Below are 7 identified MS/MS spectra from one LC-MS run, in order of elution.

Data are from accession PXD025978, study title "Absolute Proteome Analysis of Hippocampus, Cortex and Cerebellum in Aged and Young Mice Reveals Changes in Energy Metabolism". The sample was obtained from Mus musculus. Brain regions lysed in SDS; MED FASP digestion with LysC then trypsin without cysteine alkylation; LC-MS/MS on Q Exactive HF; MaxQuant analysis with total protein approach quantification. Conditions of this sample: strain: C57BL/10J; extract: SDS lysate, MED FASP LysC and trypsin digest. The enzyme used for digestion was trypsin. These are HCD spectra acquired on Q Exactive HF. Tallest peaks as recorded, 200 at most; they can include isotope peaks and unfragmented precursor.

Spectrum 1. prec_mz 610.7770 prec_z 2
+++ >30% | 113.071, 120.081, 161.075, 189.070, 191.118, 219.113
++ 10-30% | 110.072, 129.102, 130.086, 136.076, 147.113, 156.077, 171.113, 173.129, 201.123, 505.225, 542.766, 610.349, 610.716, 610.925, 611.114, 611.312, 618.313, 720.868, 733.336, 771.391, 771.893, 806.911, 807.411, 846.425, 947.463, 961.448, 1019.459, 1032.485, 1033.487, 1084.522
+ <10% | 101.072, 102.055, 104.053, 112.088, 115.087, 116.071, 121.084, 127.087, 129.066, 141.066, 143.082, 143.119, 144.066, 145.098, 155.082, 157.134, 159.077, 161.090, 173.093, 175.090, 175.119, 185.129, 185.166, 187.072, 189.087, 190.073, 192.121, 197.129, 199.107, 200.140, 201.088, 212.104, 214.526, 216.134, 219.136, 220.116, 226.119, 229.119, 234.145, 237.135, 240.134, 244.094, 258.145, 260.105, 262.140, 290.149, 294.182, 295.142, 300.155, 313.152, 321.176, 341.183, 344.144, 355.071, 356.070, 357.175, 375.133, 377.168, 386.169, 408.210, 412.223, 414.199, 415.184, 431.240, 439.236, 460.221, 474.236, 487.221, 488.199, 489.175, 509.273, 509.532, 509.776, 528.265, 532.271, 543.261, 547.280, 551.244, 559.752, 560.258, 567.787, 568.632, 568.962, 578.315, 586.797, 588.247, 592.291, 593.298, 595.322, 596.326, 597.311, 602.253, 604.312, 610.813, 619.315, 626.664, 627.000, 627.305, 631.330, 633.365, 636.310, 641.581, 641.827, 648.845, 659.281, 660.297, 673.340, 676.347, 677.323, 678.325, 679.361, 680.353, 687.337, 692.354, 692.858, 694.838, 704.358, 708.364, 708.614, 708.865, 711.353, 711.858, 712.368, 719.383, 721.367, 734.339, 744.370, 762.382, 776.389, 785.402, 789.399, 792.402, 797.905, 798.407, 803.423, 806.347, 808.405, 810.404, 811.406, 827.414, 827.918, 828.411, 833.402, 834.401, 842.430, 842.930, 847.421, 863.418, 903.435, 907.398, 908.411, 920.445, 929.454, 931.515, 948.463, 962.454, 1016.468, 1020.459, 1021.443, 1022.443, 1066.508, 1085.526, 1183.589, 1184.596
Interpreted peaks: 147.113 [y1 +K], 262.140 [y2 +D], 377.168 [y3 +D], 505.225 [y4 +Q], 618.313 [y5 +I], 733.336 [y6 +D], 846.425 [y7 +I], 961.448 [y8 +D], 1032.485 [y9 +A], 189.070 [b2 +GM], 260.105 [b3 +A], 375.133 [b4 +D], 129.102 [y1-H2O], 130.086 [y1-NH3], 488.199 [y4-NH3], 161.075 [a2], 300.155 [internal ADI], 344.144 [internal DID], 357.175 [internal DIQ], 415.184 [internal ADID], 101.072 [immonium Q], 104.053 [immonium M], 190.073 [b2 isotope], 619.315 [y5 isotope], 734.339 [y6 isotope], 962.454 [y8 isotope], 1033.487 [y9 isotope]
Top candidate: GMADIDIQDDK
How sure: 99%
Calculated mass: 1219.5391 Da
Precursor mass error: +0.3 ppm
Bond coverage: 9 of 10
Protein: Rho GTPase-activating protein 21 (Arhgap21, Q6DFV3)
Species: Mus musculus
Looks chimeric with: FAATGSLVHHMTGLSSSK (3+, m/z 610.98): 219.113 [b2], 234.145 [y2], 290.149 [b3], 321.176 [y3], 408.210 [y4], 578.315 [y6], 679.361 [y7], 810.404 [y8], 947.463 [y9], 1084.522 [y10], 1183.589 [y11]

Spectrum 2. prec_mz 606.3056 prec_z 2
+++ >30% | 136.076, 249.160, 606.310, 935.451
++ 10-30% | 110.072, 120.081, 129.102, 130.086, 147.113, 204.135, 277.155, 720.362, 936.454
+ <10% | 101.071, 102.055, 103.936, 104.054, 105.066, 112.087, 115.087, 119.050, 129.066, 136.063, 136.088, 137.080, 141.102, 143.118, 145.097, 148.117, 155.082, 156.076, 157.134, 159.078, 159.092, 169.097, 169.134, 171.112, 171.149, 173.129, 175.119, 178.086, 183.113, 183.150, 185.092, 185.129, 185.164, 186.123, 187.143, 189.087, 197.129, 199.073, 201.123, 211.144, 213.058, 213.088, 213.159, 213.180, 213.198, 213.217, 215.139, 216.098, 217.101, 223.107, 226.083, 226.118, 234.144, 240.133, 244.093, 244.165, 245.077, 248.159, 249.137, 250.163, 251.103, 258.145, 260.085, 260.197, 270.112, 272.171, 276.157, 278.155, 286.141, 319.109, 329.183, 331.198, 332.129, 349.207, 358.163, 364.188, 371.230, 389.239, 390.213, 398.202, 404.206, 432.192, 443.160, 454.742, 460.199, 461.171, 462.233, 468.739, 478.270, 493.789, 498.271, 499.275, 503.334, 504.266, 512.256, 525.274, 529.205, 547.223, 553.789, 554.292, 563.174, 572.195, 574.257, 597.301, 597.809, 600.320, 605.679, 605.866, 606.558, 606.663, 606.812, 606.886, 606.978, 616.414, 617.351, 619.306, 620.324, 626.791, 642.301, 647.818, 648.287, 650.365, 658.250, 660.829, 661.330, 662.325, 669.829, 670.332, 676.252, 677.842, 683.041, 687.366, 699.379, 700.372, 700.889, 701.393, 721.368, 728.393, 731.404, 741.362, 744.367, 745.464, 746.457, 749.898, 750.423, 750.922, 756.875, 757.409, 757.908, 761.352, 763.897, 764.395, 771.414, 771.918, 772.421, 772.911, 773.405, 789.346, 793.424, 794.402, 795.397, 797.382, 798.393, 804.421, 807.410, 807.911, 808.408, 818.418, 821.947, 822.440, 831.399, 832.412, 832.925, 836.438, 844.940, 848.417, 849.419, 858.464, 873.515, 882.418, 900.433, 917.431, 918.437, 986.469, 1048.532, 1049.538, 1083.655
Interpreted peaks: 147.113 [y1 +K], 260.197 [y2 +I], 389.239 [y3 +E], 504.266 [y4 +D], 617.351 [y5 +I], 720.362 [y6 +C], 848.417 [y7 +Q], 935.451 [y8 +S], 1048.532 [y9 +I], 277.155 [b2 +YI], 364.188 [b3 +S], 129.102 [y1-H2O], 130.086 [y1-NH3], 371.230 [y3-H2O], 600.320 [y5-NH3], 831.399 [y7-NH3], 249.160 [a2], 597.301 [prec-H2O^2+], 173.129 [internal IS-CO], 183.113 [internal IS-H2O], 201.123 [internal IS], 216.098 [internal SQ], 217.101 [internal CI], 245.077 [internal DE], 319.109 [internal SQC], 329.183 [internal ISQ], 332.129 [internal CID], 358.163 [internal IDE], 432.192 [internal ISQC], 461.171 [internal CIDE], 101.071 [immonium Q], 102.055 [immonium E], 136.076 [immonium Y], 137.080 [immonium Y isotope], 148.117 [y1 isotope], 250.163 [a2 isotope], 278.155 [b2 isotope], 721.368 [y6 isotope], 849.419 [y7 isotope], 936.454 [y8 isotope], 1049.538 [y9 isotope]
Top candidate: YISQCIDEIK
How sure: 99%
Calculated mass: 1210.5904 Da
Precursor mass error: +5.2 ppm
Bond coverage: 9 of 9
Protein: AP-3 complex subunit delta-1 (Ap3d1, O54774)
Species: Mus musculus
Looks chimeric with: IAQGRSGHELGMTPLQELSLRK (4+, m/z 606.08): 185.129 [b2], 503.334 [y4], 616.414 [y5], 873.515 [y7], 1083.655 [y9]

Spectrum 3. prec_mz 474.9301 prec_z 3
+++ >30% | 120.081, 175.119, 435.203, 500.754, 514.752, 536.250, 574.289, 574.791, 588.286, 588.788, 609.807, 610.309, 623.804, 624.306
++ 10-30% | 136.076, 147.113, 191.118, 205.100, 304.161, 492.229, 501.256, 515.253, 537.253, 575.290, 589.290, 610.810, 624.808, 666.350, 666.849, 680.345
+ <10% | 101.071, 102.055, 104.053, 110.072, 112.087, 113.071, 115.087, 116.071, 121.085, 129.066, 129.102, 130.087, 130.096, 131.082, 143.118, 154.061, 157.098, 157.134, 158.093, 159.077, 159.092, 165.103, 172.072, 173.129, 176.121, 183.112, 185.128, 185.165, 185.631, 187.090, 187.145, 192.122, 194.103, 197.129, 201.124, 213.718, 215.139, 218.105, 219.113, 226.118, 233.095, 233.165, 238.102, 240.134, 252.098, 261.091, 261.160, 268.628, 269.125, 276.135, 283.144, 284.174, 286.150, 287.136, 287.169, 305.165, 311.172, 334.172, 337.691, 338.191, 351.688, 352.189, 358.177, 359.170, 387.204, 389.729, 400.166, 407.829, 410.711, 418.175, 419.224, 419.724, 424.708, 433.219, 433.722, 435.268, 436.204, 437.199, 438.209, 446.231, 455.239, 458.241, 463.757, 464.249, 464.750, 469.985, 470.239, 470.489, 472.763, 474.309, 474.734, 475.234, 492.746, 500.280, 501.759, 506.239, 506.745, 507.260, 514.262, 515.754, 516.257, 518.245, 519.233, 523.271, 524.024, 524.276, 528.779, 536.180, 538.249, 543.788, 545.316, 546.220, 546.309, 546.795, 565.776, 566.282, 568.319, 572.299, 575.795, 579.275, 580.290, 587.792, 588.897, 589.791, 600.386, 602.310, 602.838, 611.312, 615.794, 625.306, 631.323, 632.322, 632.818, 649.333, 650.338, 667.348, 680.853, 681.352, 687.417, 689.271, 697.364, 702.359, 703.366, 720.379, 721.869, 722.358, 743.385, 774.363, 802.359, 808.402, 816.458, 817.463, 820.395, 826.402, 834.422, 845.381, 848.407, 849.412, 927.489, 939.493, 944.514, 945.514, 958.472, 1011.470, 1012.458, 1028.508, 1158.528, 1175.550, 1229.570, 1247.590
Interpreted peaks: 147.113 [y1 +K], 600.386 [y5], 687.417 [y6 +S], 816.458 [y7 +E], 944.514 [y8 +Q], 472.763 [y8^2+], 602.838 [y10^2+ +LF], 219.113 [b2 +AF], 129.102 [y1-H2O], 130.087 [y1-NH3], 927.489 [y8-NH3], 463.757 [y8-H2O^2+], 464.249 [y8-NH3^2+], 191.118 [a2], 101.071 [immonium Q], 102.055 [immonium E], 112.087 [immonium R-NH3], 120.081 [immonium F], 121.085 [immonium F isotope], 192.122 [a2 isotope], 464.750 [y8-NH3^2+ isotope], 817.463 [y7 isotope], 945.514 [y8 isotope]
Top candidate: AFLFQESPRSIK
How sure: 90%
Calculated mass: 1421.7667 Da
Precursor mass error: +1.2 ppm
Bond coverage: 6 of 11
Protein: Protein kinase C-binding protein NELL2 (Nell2, Q61220)
Species: Mus musculus

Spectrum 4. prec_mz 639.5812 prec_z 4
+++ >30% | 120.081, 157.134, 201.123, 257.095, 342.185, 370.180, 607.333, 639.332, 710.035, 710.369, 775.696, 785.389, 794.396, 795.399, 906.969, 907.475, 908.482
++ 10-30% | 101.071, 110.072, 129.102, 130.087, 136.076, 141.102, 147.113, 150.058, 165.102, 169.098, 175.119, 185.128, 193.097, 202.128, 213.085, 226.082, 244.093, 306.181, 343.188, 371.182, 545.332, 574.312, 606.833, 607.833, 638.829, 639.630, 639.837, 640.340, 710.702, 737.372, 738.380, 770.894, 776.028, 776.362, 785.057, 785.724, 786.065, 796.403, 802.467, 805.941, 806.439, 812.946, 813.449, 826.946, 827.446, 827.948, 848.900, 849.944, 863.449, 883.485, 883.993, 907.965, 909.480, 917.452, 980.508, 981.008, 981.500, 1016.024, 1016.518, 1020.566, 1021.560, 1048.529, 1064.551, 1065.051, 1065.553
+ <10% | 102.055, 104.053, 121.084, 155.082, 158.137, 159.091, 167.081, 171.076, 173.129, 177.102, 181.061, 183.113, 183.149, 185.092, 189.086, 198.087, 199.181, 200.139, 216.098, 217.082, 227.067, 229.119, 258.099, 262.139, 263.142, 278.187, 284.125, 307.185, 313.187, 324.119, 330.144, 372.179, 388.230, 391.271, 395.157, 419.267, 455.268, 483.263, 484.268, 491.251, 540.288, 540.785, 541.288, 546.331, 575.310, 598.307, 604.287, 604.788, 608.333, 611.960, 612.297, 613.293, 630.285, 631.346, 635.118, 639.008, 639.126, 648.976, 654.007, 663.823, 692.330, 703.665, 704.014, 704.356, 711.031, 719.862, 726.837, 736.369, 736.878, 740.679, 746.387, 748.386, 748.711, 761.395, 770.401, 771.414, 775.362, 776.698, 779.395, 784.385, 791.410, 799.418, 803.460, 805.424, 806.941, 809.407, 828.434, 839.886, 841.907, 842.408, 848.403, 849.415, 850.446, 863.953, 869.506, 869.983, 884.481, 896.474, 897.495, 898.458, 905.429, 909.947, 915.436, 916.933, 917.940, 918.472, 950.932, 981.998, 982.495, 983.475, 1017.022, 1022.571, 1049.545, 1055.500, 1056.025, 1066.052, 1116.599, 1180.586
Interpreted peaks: 147.113 [y1 +K], 545.332 [y5], 802.467 [y8 +GSL], 1048.529 [y10 +MD], 574.312 [y11^2+ +V], 805.941 [y15^2+], 863.449 [y16^2+ +D], 906.969 [y17^2+ +S], 980.508 [y18^2+ +F], 654.007 [y18^3+], 1016.024 [y19^2+ +A], 1064.551 [y20^2+ +P], 710.035 [y20^3+], 748.386 [y21^3+ +D], 185.128 [b2 +AI], 313.187 [b3 +Q], 604.287 [b17^3+], 129.102 [y1-H2O], 130.087 [y1-NH3], 898.458 [y17-NH3^2+], 1056.025 [y20-NH3^2+], 157.134 [a2], 284.125 [internal DPA], 101.071 [immonium Q], 104.053 [immonium M], 110.072 [immonium H], 120.081 [immonium F], 121.084 [immonium F isotope], 158.137 [a2 isotope], 546.331 [y5 isotope], 710.369 [y20^3+ isotope], 710.702 [y20^3+ 2nd isotope], 711.031 [y20^3+ 3rd isotope], 806.439 [y15^2+ isotope], 806.941 [y15^2+ 2nd isotope], 863.953 [y16^2+ isotope], 907.475 [y17^2+ isotope], 981.008 [y18^2+ isotope], 1016.518 [y19^2+ isotope], 1017.022 [y19^2+ 2nd isotope], 1065.051 [y20^2+ isotope], 1065.553 [y20^2+ 2nd isotope], 1066.052 [y20^2+ 3rd isotope]
Top candidate: AIQDPAFSDGIRHVMDGSLPTSLK
How sure: 99%
Calculated mass: 2554.2850 Da
Precursor mass error: +4.2 ppm
Bond coverage: 14 of 23
Protein: E3 ubiquitin-protein ligase HUWE1 (Huwe1, Q7TMY8)
Species: Mus musculus

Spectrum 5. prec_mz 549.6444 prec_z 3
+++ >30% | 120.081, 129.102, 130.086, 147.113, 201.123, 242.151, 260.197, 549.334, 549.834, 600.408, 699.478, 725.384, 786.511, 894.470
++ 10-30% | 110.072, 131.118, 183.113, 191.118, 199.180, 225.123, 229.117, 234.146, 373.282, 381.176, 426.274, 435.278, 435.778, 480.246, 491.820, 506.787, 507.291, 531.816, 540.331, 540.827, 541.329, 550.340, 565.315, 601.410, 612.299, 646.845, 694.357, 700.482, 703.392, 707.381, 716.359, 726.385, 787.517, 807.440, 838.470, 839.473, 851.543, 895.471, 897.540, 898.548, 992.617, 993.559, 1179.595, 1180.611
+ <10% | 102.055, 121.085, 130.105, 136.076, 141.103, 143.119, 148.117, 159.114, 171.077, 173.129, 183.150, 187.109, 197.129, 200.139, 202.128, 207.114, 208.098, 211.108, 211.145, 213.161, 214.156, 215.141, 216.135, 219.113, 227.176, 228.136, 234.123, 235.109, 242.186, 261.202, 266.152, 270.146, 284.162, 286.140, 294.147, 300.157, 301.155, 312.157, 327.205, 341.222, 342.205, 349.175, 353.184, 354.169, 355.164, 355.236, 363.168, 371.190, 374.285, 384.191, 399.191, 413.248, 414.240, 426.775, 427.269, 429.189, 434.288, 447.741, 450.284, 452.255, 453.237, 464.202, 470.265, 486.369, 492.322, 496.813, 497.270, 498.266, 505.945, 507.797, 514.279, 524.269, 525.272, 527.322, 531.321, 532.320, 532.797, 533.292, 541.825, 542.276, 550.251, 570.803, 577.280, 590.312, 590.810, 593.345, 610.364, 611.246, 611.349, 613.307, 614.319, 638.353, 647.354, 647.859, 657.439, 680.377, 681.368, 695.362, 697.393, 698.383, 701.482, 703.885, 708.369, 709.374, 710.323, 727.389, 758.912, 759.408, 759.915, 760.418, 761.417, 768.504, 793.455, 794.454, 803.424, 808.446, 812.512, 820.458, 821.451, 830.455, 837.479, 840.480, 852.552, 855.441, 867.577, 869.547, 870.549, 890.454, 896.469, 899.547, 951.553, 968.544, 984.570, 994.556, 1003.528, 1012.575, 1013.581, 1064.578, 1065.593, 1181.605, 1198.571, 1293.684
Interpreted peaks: 147.113 [y1 +K], 450.284 [y3 +RF], 565.315 [y4 +D], 694.357 [y5 +E], 807.440 [y6 +L], 894.470 [y7 +S], 447.741 [y7^2+], 993.559 [y8 +V], 497.270 [y8^2+], 1064.578 [y9 +A], 532.797 [y9^2+], 1179.595 [y10 +D], 590.312 [y10^2+], 646.845 [y11^2+ +L], 703.392 [y12^2+ +I], 242.151 [b2 +LQ], 355.236 [b3 +I], 129.102 [y1-H2O], 130.086 [y1-NH3], 524.269 [y9-NH3^2+], 758.912 [y13-NH3^2+], 225.123 [b2-NH3], 214.156 [a2], 286.140 [internal DAV], 300.157 [internal LDA], 342.205 [internal ILD], 470.265 [internal QILD], 102.055 [immonium E], 120.081 [immonium F], 121.085 [immonium F isotope], 130.105 [y1-H2O isotope], 148.117 [y1 isotope], 590.810 [y10^2+ isotope], 695.362 [y5 isotope], 759.408 [y13-NH3^2+ isotope], 759.915 [y13-NH3^2+ 2nd isotope], 760.418 [y13-NH3^2+ 3rd isotope], 808.446 [y6 isotope], 895.471 [y7 isotope], 896.469 [y7 2nd isotope], 994.556 [y8 isotope]
Top candidate: LQILDAVSLEDRFK
How sure: 99%
Calculated mass: 1645.9039 Da
Precursor mass error: +4.5 ppm
Bond coverage: 11 of 13
Protein: Lon protease homolog 2, peroxisomal (Lonp2, Q9DBN5)
Species: Mus musculus

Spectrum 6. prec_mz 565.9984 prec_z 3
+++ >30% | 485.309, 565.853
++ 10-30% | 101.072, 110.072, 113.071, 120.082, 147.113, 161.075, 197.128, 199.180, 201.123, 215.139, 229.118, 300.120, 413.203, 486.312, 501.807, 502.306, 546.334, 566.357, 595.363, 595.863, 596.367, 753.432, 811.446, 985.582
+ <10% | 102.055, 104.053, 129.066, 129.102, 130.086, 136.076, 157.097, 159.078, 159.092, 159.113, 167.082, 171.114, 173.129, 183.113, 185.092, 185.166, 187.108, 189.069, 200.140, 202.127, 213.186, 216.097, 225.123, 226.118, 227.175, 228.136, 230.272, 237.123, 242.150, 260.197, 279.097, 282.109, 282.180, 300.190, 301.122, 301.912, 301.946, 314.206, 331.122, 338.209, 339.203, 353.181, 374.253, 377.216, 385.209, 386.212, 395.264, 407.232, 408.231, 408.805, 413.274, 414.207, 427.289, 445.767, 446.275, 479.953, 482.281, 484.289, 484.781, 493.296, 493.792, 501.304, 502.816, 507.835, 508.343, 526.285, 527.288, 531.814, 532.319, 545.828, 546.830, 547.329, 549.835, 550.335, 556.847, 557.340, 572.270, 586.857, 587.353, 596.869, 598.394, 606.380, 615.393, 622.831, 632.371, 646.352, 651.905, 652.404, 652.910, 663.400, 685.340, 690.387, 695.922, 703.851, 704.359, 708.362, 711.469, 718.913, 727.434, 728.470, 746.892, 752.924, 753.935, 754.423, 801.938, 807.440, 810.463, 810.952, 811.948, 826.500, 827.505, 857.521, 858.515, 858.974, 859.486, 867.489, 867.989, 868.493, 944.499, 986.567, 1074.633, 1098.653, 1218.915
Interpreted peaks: 147.113 [y1 +K], 374.253 [y3 +AR], 615.393 [y5 +LQ], 728.470 [y6 +L], 857.521 [y7 +E], 985.582 [y8 +Q], 493.296 [y8^2+], 1098.653 [y9 +I], 549.835 [y9^2+], 606.380 [y10^2+ +L], 663.400 [y11^2+ +N], 727.434 [y12^2+ +Q], 129.102 [y1-H2O], 130.086 [y1-NH3], 484.289 [y8-H2O^2+], 484.781 [y8-NH3^2+], 718.913 [y12-NH3^2+], 225.123 [b2-H2O], 353.181 [b3-H2O], 102.055 [a1], 215.139 [a2], 101.072 [immonium Q], 493.792 [y8^2+ isotope], 550.335 [y9^2+ isotope]
Top candidate: ELQNLIQELLQARK
How sure: 99%
Calculated mass: 1694.9679 Da
Precursor mass error: +3.2 ppm
Bond coverage: 10 of 13
Protein: Calbindin (Calb1, P12658)
Species: Mus musculus

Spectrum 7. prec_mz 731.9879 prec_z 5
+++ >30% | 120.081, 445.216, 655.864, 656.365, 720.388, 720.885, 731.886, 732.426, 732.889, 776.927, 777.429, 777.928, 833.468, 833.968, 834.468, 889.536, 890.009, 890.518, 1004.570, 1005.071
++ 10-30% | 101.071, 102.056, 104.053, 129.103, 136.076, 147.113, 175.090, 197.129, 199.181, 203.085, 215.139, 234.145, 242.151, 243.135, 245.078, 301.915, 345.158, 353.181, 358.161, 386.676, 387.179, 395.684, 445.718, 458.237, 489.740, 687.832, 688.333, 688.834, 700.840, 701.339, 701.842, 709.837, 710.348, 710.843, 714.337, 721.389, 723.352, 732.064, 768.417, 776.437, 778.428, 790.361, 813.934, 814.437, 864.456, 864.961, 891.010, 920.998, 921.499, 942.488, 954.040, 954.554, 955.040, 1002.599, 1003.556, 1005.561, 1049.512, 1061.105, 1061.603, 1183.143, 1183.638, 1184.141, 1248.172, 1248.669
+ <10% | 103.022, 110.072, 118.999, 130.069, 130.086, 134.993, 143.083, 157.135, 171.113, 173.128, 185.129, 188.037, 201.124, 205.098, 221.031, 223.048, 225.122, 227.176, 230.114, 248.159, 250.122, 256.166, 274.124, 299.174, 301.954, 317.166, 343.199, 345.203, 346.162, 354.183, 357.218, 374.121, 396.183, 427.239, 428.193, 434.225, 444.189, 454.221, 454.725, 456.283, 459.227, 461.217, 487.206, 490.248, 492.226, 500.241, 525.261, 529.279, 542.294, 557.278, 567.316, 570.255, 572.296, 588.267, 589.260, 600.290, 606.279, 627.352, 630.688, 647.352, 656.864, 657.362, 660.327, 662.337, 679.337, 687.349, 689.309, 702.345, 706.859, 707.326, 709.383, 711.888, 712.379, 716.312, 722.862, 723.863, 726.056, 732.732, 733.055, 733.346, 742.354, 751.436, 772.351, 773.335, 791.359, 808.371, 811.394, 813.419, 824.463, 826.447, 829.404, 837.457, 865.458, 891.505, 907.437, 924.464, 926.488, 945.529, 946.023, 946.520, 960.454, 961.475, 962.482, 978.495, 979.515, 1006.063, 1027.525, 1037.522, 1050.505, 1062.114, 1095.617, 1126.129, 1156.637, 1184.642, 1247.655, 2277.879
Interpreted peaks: 147.113 [y1 +K], 234.145 [y2 +S], 458.237 [y4 +SH], 1027.525 [y9], 627.352 [y11^2+ +LI], 655.864 [y12^2+ +G], 720.388 [y13^2+ +E], 776.927 [y14^2+ +L], 833.468 [y15^2+ +I], 890.009 [y16^2+ +L], 954.040 [y17^2+ +Q], 1004.570 [y18^2+ +T], 1061.105 [y19^2+ +L], 1183.143 [y21^2+ +DE], 1247.655 [y22^2+ +E], 203.085 [b2 +MA], 274.124 [b3 +A], 345.158 [b4 +A], 492.226 [b5 +F], 606.279 [b6 +N], 707.326 [b7 +T], 808.371 [b8 +T], 907.437 [b9 +V], 1049.512 [b11 +AA], 129.103 [y1-H2O], 130.086 [y1-NH3], 647.352 [y12-NH3^2+], 768.417 [y14-NH3^2+], 824.463 [y15-H2O^2+], 945.529 [y17-NH3^2+], 588.267 [b6-H2O], 689.309 [b7-H2O], 790.361 [b8-H2O], 960.454 [b10-H2O], 175.090 [a2], 317.166 [a4], 143.083 [internal AA], 157.135 [internal AL-CO], 171.113 [internal VA], 173.128 [internal TV-CO], 185.129 [internal AL], 197.129 [internal LT-H2O], 199.181 [internal LI-CO], 201.124 [internal TV], 215.139 [internal LT], 225.122 [internal LE-H2O], 227.176 [internal LI], 230.114 [internal TQ], 242.151 [internal QL], 243.135 [internal LE], 245.078 [internal ED], 256.166 [internal AAL], 299.174 [internal INA], 343.199 [internal LTQ], 358.161 [internal LED], 374.121 [internal EDE], 456.283 [internal LTQL], 487.206 [internal LEDE], 101.071 [immonium Q], 102.056 [immonium E], 104.053 [immonium M], 110.072 [immonium H], 120.081 [immonium F], 346.162 [b4 isotope], 656.365 [y12^2+ isotope], 656.864 [y12^2+ 2nd isotope], 657.362 [y12^2+ 3rd isotope], 720.885 [y13^2+ isotope], 721.389 [y13^2+ 2nd isotope], 777.429 [y14^2+ isotope], 777.928 [y14^2+ 2nd isotope], 778.428 [y14^2+ 3rd isotope], 791.359 [b8-H2O isotope], 833.968 [y15^2+ isotope], 834.468 [y15^2+ 2nd isotope], 890.518 [y16^2+ isotope], 946.023 [y17-NH3^2+ isotope], 946.520 [y17-NH3^2+ 2nd isotope], 1005.071 [y18^2+ isotope], 1061.603 [y19^2+ isotope], 1062.114 [y19^2+ 2nd isotope], 1183.638 [y21^2+ isotope], 1184.141 [y21^2+ 2nd isotope], 1184.642 [y21^2+ 3rd isotope]
Top candidate: MAAAFNTTVAALEDELTQLILEGLINARIDSHSK
How sure: 99%
Calculated mass: 3654.8927 Da
Precursor mass error: +2.8 ppm
Bond coverage: 24 of 33
Protein: COP9 signalosome complex subunit 1 (Gps1, Q99LD4)
Species: Mus musculus